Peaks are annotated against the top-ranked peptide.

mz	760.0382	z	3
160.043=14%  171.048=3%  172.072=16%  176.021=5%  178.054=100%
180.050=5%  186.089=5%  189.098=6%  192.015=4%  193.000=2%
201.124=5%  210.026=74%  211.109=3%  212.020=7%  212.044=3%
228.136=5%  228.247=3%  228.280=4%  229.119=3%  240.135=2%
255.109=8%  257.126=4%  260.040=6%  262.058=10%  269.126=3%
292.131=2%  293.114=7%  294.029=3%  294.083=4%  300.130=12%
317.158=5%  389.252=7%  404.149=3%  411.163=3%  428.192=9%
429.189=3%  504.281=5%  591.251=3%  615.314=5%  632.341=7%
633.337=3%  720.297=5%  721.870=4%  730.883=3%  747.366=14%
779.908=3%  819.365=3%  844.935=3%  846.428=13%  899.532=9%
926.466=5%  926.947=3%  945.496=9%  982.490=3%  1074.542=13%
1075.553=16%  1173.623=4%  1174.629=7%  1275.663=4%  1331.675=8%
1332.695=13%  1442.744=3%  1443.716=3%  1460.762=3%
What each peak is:
m/z 389.252: y4
m/z 504.281: y5 +D
m/z 632.341: y6 +Q
m/z 747.366: y7 +D
m/z 846.428: y8 +V
m/z 945.496: y9 +V
m/z 1074.542: y10 +E
m/z 1173.623: y11 +V
m/z 1331.675: y13 +GT
m/z 779.908: y15(2+) +VQ
m/z 172.072: b2 +[+57.0215]-GG
m/z 300.130: b3 +Q
m/z 428.192: b4 +Q
m/z 591.251: b5 +Y
m/z 720.297: b6 +E
m/z 819.365: b7 +V
m/z 615.314: y6-NH3
m/z 721.870: y14-NH3(2+)
m/z 411.163: b4-NH3
m/z 1075.553: y10 M+1
Sequence: [+57.0215]-GGQQYEVQGTVEVVDQDGGKK
Match confidence: 75%

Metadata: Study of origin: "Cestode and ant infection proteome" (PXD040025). Sample source (organism): Temnothorax nylanderi. The study asks how the cestode Anomotaenia brevis changes its ant intermediate host Temnothorax nylanderi, which lives longer and changes behaviour and colour when infected. Haemolymph proteomes of infected ants and uninfected ants were compared to find parasite-secreted proteins and shifts in host proteins. Digest: trypsin. Precursors were fragmented using HCD; instrument: Q Exactive HF.